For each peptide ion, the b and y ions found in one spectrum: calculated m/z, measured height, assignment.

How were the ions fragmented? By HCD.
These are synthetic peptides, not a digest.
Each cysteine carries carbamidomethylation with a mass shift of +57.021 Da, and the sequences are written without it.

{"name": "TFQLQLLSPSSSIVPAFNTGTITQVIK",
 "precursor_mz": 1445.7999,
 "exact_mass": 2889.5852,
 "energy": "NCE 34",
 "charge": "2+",
 "peakList": [[147.113, 0.193, "y1"], [249.123, 0.312, "b2"], [377.182, 1.000, "b3"], [490.266, 0.376, "b4"], [588.372, 0.360, "y5"], [731.409, 0.331, "b6"], [1028.578, 0.241, "b9"], [1389.774, 0.558, "y13"]]}

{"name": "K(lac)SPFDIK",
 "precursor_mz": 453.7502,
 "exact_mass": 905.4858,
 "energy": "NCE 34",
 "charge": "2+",
 "peakList": [[147.113, 0.971, "y1"], [260.197, 1.000, "y2"], [288.155, 0.303, "b2"], [310.176, 0.178, "y5^2+"], [375.224, 0.239, "y3"], [522.292, 0.152, "y4"], [532.277, 0.086, "b4"], [619.345, 0.848, "y5"], [647.304, 0.039, "b5"], [706.377, 0.342, "y6"]]}

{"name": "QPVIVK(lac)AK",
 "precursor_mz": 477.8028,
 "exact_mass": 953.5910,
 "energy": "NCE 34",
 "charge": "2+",
 "peakList": [[147.113, 0.242, "y1"], [218.150, 0.325, "y2"], [226.119, 0.014, "b2"], [315.713, 0.014, "y5^2+"], [325.187, 0.020, "b3"], [413.773, 0.037, "y7^2+"], [418.266, 0.838, "y3"], [517.334, 1.000, "y4"], [630.419, 0.576, "y5"], [729.487, 0.507, "y6"], [808.493, 0.050, "b7"], [826.540, 0.030, "y7"]]}

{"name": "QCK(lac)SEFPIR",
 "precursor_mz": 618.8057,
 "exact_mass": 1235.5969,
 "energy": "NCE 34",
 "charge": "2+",
 "peakList": [[175.119, 1.000, "y1"], [288.203, 0.093, "y2"], [385.256, 0.659, "y3"], [532.324, 0.572, "y4"], [661.367, 0.313, "y5"], [748.399, 0.999, "y6"], [948.515, 0.567, "y7"]]}

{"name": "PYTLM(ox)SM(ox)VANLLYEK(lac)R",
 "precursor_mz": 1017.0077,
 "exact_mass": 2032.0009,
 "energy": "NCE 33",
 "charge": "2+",
 "peakList": [[175.119, 0.569, "y1"], [261.123, 0.837, "b2"], [362.171, 1.000, "b3"], [375.235, 0.331, "y2"], [475.255, 0.173, "b4"], [504.278, 0.178, "y3"], [622.291, 0.130, "b5"], [667.341, 0.320, "y4"], [780.425, 0.311, "y5"], [893.509, 0.115, "y6"], [1007.552, 0.406, "y7"], [1078.589, 0.568, "y8"], [1177.658, 0.247, "y9"], [1411.725, 0.153, "y11"]]}

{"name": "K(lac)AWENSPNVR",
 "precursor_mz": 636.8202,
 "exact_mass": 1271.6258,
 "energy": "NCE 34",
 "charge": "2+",
 "peakList": [[175.119, 0.201, "y1"], [272.160, 0.293, "b2"], [274.187, 0.022, "y2"], [388.230, 0.016, "y3"], [458.240, 0.214, "b3"], [485.283, 0.210, "y4"], [501.244, 0.008, "y8^2+"], [572.315, 0.187, "y5"], [587.282, 0.039, "b4"], [686.358, 0.433, "y6"], [701.325, 0.006, "b5"], [788.357, 0.012, "b6"], [815.401, 0.499, "y7"], [1001.480, 1.000, "y8"], [1072.517, 0.382, "y9"]]}

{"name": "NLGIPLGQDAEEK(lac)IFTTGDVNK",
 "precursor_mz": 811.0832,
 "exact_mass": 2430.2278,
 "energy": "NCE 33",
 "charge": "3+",
 "peakList": [[147.113, 0.123, "y1"], [228.134, 1.000, "b2"], [261.156, 0.312, "y2"], [285.156, 0.959, "b3"], [360.224, 0.157, "y3"], [398.240, 0.201, "b4"], [475.251, 0.055, "y4"], [495.293, 0.047, "b5"], [532.273, 0.262, "y5"], [633.320, 0.415, "y6"], [734.368, 0.541, "y7"], [881.436, 0.980, "y8"], [994.520, 0.424, "y9"], [1017.505, 0.098, "y18^2+"], [1108.563, 0.049, "b11"], [1194.636, 0.117, "y10"], [1237.606, 0.111, "b12"], [1323.679, 0.053, "y11"], [1437.722, 0.086, "b13"], [1452.722, 0.039, "y12"], [1523.759, 0.037, "y13"]]}

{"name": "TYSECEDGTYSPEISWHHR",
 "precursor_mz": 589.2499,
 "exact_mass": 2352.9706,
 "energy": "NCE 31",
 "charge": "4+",
 "peakList": [[156.593, 0.005, "y2^2+"], [175.119, 0.277, "y1"], [265.118, 0.358, "b2"], [312.178, 0.368, "y2"], [318.162, 0.034, "y4^2+"], [352.150, 0.141, "b3"], [354.514, 0.110, "y8^3+"], [361.678, 0.040, "y5^2+"], [418.220, 0.046, "y6^2+"], [449.237, 0.217, "y3"], [471.562, 0.008, "y11^3+"], [482.741, 0.108, "y7^2+"], [531.267, 1.000, "y8^2+"], [574.783, 0.370, "y9^2+"], [635.316, 0.151, "y4"], [641.224, 0.034, "b5"], [656.315, 0.278, "y10^2+"], [706.839, 0.044, "y11^2+"], [722.348, 0.389, "y5"], [727.294, 0.008, "b18^3+"], [735.350, 0.110, "y12^2+"], [770.266, 0.025, "b6"], [792.863, 0.012, "y13^2+"], [835.432, 0.086, "y6"], [857.384, 0.009, "y14^2+"], [885.293, 0.020, "b7"], [942.315, 0.018, "b8"], [964.475, 0.131, "y7"], [1043.362, 0.007, "b9"], [1061.528, 0.231, "y8"], [1148.560, 0.057, "y9"], [1311.623, 0.017, "y10"]]}

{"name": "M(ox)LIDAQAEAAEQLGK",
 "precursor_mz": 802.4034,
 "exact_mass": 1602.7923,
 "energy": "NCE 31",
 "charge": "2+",
 "peakList": [[147.113, 0.264, "y1"], [204.134, 0.617, "y2"], [261.127, 0.977, "b2"], [317.218, 0.230, "y3"], [374.211, 1.000, "b3"], [445.277, 0.206, "y4"], [489.238, 0.132, "b4"], [522.770, 0.032, "y10^2+"], [560.275, 0.081, "b5"], [574.320, 0.174, "y5"], [645.357, 0.217, "y6"], [688.333, 0.038, "b6"], [716.394, 0.321, "y7"], [845.436, 0.283, "y8"], [888.413, 0.020, "b8"], [916.473, 0.473, "y9"], [959.450, 0.033, "b9"], [1044.532, 0.219, "y10"], [1115.569, 0.259, "y11"], [1159.530, 0.005, "b11"], [1230.596, 0.693, "y12"], [1287.589, 0.009, "b12"], [1343.680, 0.260, "y13"], [1456.764, 0.024, "y14"]]}

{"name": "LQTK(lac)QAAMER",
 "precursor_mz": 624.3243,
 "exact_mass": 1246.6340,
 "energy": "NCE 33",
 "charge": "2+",
 "peakList": [[175.119, 0.203, "y1"], [242.150, 0.266, "b2"], [304.162, 0.047, "y2"], [343.198, 0.046, "b3"], [435.202, 0.083, "y3"], [453.229, 0.037, "y7^2+"], [503.753, 0.020, "y8^2+"], [506.239, 0.162, "y4"], [537.268, 0.008, "b9^2+"], [543.314, 0.009, "b4"], [567.782, 0.008, "y9^2+"], [577.276, 0.295, "y5"], [705.335, 0.455, "y6"], [905.451, 0.287, "y7"], [1006.499, 1.000, "y8"], [1134.557, 0.027, "y9"]]}

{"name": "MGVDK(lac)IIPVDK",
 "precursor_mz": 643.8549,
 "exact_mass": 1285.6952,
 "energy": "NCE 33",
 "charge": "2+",
 "peakList": [[147.113, 0.078, "y1"], [189.069, 0.217, "b2"], [262.140, 0.211, "y2"], [288.138, 0.065, "b3"], [361.208, 0.046, "y3"], [403.165, 0.064, "b4"], [442.776, 0.017, "y7^2+"], [458.261, 1.000, "y4"], [500.290, 0.013, "y8^2+"], [549.824, 0.005, "y9^2+"], [571.345, 0.227, "y5"], [603.281, 0.055, "b5"], [684.429, 0.149, "y6"], [716.365, 0.066, "b6"], [829.449, 0.019, "b7"], [884.545, 0.080, "y7"], [999.572, 0.199, "y8"], [1098.641, 0.021, "y9"], [1155.662, 0.078, "y10"]]}

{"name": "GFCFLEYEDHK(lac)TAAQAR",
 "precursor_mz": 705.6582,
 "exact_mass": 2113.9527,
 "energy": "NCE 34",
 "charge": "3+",
 "peakList": [[175.119, 0.243, "y1"], [205.097, 0.261, "b2"], [246.156, 0.104, "y2"], [365.128, 0.448, "b3"], [374.215, 0.146, "y3"], [445.252, 0.242, "y4"], [477.759, 0.327, "y8^2+"], [512.196, 0.011, "b4"], [516.289, 0.385, "y5"], [535.273, 0.185, "y9^2+"], [599.794, 0.176, "y10^2+"], [617.337, 1.000, "y6"], [681.326, 0.743, "y11^2+"], [745.847, 0.667, "y12^2+"], [802.389, 0.998, "y13^2+"], [817.453, 0.728, "y7"], [875.923, 0.642, "y14^2+"], [954.512, 0.535, "y8"], [1069.538, 0.441, "y9"], [1198.581, 0.375, "y10"], [1361.644, 0.282, "y11"], [1490.687, 0.183, "y12"], [1603.771, 0.050, "y13"]]}

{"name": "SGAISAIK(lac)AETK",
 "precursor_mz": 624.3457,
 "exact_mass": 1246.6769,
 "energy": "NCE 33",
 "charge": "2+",
 "peakList": [[145.061, 0.190, "b2"], [147.113, 0.088, "y1"], [216.098, 0.496, "b3"], [248.160, 0.092, "y2"], [329.182, 0.063, "b4"], [377.203, 0.059, "y3"], [381.224, 0.026, "y6^2+"], [416.214, 0.027, "b5"], [416.742, 0.010, "y7^2+"], [448.240, 0.185, "y4"], [487.251, 0.039, "b6"], [648.356, 0.280, "y5"], [761.440, 0.255, "y6"], [832.477, 0.283, "y7"], [919.509, 1.000, "y8"], [1032.594, 0.123, "y9"], [1103.631, 0.019, "y10"]]}